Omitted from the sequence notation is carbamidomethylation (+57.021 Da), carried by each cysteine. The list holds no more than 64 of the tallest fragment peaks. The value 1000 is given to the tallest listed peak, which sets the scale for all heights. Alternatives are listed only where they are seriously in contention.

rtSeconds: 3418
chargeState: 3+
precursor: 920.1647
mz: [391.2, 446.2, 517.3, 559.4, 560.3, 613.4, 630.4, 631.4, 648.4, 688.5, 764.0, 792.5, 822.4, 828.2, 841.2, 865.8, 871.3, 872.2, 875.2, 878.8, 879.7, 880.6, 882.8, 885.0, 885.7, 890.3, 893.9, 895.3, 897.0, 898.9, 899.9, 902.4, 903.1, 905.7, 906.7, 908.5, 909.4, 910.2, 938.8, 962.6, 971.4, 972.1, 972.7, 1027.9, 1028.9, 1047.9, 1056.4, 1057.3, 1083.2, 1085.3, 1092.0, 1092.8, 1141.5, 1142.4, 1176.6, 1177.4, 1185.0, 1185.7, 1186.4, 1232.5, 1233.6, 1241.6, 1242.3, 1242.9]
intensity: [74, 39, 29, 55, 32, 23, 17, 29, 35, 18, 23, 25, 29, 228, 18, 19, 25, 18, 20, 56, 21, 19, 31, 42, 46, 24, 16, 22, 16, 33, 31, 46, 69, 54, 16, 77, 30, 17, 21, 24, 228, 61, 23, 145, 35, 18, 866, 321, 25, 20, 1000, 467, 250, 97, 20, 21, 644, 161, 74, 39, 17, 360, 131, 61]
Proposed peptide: NYLSVAGLNATESYLLKEVQKVYR [high, 90%]
Mods: none
Molecular formula: C125H200N32O38
Calculated monoisotopic mass: 2757.4701 Da
Error: +0.8 ppm
Cleavages seen: 9 of 23
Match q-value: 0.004
Species: Staphylococcus aureus
Measured neutral mass: 2757.472 Da
Order not fixed by the main ion series: N1-Y2, N9-T11, E12-E18, V19-R24
Marked peaks: b3 = 391.2, b5-H2O = 559.4, b6-NH3 = 631.4, b6 = 648.4, y6 = 792.5, y13++ = 828.2, y16++ = 971.4, y17++ = 1027.9, y18++ = 1056.4, y19++ = 1092.0, y20++ = 1141.5, y21++ = 1185.0, y22++ = 1241.6

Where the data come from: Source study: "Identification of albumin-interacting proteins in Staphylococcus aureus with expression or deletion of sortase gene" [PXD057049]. Species of origin: Staphylococcus aureus. Digestion was done with trypsin. The measurements used LTQ Orbitrap Elite as the mass spectrometer and CID for fragmentation. Expect fragment mass errors of up to 0.5 m/z.